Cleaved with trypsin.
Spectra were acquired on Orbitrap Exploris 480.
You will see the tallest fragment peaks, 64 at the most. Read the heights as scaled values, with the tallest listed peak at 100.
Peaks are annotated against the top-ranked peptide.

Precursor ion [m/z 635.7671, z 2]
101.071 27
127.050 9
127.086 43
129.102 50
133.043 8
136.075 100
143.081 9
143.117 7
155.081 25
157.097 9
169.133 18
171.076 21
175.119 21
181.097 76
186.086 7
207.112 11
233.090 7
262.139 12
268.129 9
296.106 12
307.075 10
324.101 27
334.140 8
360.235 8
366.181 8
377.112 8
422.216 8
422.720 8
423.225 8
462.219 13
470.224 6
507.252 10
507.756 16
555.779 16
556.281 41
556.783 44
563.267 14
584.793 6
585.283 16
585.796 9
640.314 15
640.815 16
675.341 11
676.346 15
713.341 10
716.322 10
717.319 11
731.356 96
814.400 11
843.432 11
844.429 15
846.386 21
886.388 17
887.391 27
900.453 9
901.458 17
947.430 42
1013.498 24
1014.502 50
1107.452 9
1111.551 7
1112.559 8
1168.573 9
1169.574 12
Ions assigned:
| m/z | ion |
|---|---|
| 262.14 | y2+ |
| 462.22 | y4+ |
| 563.27 | y5+ |
| 731.36 | y7+ |
| 366.18 | y7++ |
| 846.39 | y8+ |
| 947.43 | y9+ |
| 1107.45 | y10+ |
| 324.10 | b2+ |
| 129.10 | y1-H2O+ |
| 713.34 | y7-H2O+ |
| 296.11 | a2+ |
| 377.11 | int C[+57.0215]TD |
| 470.22 | int PATAE |
| 133.04 | imm. C(cam) |
| 136.08 | imm. Y |
Best hit: YC[+57.0215]TDPATAEDK
Probability: 99%
Mods: carbamidomethylation on C2; Molecular formula: C52H79N13O22S; Share of listed intensity explained: 35%; Bonds covered: 7 of 10